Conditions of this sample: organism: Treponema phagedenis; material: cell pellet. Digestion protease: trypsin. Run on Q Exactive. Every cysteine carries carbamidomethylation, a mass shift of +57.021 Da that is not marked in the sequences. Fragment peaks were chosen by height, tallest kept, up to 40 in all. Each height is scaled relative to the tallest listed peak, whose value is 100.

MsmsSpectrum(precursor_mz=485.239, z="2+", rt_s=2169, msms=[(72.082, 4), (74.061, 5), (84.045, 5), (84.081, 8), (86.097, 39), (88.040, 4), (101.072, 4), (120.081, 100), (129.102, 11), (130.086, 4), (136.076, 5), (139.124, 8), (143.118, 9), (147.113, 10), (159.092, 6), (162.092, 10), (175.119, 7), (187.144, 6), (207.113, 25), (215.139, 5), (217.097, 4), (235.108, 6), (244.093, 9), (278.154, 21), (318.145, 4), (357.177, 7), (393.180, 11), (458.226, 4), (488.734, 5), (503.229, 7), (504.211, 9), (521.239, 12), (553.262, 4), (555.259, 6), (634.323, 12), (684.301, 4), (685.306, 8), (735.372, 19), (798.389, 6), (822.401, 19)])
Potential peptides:
  FSTLQDMK - firm, 99%
Modified residues: none
Theoretical neutral mass: 968.4637 Da
Share of listed intensity explained: 82%
From protein: Trigger factor (tig, A0AAE6M8H5)
Precursor neutral mass: 968.463 Da
Peak identities:
120.081: imm F
86.097: imm L/I
207.113: a2
278.154: y2
735.372: y6
822.401: y7
634.323: y5
521.239: y4
129.102: y1-H2O
393.180: y3
147.113: y1
504.211: y4-NH3
244.093: internal QD
84.081: imm K-NH3
357.177: internal LQD
503.229: y4-H2O
235.108: b2
187.144: internal TL-CO
74.061: imm T
84.045: imm Q-NH3
215.139: internal TL
130.086: y1-NH3
458.226: internal TLQD
88.040: imm D
318.145: b3-H2O
217.097: b2-H2O
101.072: imm Q